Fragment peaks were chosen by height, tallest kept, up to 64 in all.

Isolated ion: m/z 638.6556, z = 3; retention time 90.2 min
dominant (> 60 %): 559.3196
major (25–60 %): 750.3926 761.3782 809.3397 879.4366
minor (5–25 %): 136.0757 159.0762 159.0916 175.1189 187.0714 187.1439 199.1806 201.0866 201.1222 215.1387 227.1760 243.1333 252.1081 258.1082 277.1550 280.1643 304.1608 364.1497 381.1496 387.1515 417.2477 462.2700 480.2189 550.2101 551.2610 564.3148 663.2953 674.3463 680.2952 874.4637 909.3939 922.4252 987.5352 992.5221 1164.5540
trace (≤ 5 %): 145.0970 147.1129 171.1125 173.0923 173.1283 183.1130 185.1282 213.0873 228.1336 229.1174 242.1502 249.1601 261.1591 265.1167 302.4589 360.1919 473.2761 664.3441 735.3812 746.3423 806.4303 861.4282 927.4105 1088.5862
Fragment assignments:
175.1189: y(1) +R
462.2700: y(4) +SLS
559.3196: y(5) +P
280.1643: y(5)++
674.3463: y(6) +D
761.3782: y(7) +S
874.4637: y(8) +L
1088.5862: y(10) +TL
187.0714: b(2) +DA
258.1082: b(3) +A
387.1515: b(4) +E
550.2101: b(5) +Y
663.2953: b(6) +L
927.4105: b(8) +YT
909.3939: b(8)-H2O
159.0762: a(2)
173.0923: int. AE-CO
173.1283: int. LS-CO
183.1130: int. LS-H2O
187.1439: int. TL-CO
199.1806: int. LL-CO
201.0866: int. AE
201.1222: int. LS
213.0873: int. DP
215.1387: int. TL
227.1760: int. LL
249.1601: int. YL-CO
265.1167: int. YT
277.1550: int. YL
364.1497: int. AEY
136.0757: Y immonium
Best hit: DAAEYLYTLLSDPSLSR
Confidence in the match: firm
Modifications: none
Formula: C85H132N20O30
Precursor mass error: +1.6 ppm
Share of listed intensity explained: 59%
Protein: Signal recognition particle receptor subunit beta (A0A7M7QHK7)
Residues: 131-147
Taxon: Nasonia vitripennis
Order taken from the database: D1-A2, S14-S16
Probable co-eluting peptide: NHEVAEELLEWFLER (3+), giving b(2) 252.1081, y(2) 304.1608, b(3) 381.1496, y(3) 417.2477, b(4) 480.2189, b(5) 551.2610, y(4) 564.3148, b(6) 680.2952, y(5) 750.3926, b(7) 809.3397, y(6) 879.4366, b(8) 922.4252, y(7) 992.5221, b(10) 1164.5540

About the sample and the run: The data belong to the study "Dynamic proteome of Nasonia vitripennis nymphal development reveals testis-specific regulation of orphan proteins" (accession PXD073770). The sample comes from Nasonia vitripennis. Peptides were produced with trypsin as the protease. Acquisition was done on Q Exactive HF.